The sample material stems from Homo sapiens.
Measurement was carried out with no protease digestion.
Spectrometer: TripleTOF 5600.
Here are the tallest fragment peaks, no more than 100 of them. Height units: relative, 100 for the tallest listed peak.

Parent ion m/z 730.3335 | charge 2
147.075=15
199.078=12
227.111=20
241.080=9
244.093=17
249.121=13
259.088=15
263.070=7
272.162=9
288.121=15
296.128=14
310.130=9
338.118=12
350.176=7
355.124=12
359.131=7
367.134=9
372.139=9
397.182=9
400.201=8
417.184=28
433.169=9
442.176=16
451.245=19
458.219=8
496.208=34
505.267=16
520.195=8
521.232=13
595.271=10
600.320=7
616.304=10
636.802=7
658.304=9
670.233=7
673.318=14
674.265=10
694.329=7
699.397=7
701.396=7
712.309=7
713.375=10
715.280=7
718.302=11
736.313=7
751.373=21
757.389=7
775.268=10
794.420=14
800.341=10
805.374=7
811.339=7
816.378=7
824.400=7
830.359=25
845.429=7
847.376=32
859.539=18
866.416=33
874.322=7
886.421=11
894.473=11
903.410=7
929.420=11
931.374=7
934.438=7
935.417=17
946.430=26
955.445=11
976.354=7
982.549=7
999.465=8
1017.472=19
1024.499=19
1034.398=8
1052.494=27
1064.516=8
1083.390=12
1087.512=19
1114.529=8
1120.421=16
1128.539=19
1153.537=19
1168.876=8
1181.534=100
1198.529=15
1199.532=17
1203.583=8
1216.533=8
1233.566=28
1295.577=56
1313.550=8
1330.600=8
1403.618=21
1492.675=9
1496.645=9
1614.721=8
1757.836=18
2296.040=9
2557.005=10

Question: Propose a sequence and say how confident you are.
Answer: EPSEAVRDWENQ (0.99)

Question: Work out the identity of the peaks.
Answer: y1 147.075 | y6 847.376 | y7 946.430 | y8 1017.472 | y10 1233.566 | y11 1330.600 | b2 227.111 | b10 1199.532 | b11 1313.550 | y2-NH3 244.093 | y3-H2O 372.139 | y5-NH3 674.265 | y6-NH3 830.359 | y7-NH3 929.420 | y8-H2O 999.465 | y9-H2O 1128.539 | y10-NH3 1216.533 | b3-H2O 296.128 | b5-H2O 496.208 | b6-H2O 595.271 | b7-H2O 751.373 | b8-H2O 866.416 | b9-H2O 1052.494 | b10-H2O 1181.534 | b11-H2O 1295.577 | internal-SEA 288.121 | internal-RDW 458.219

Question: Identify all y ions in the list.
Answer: y1, y6, y7, y8, y10 and y11.

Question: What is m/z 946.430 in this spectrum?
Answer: The signal at m/z 946.430 is annotated y7: the last 7 residues (VRDWENQ), charge 1+.

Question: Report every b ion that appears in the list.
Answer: b2, b10 and b11.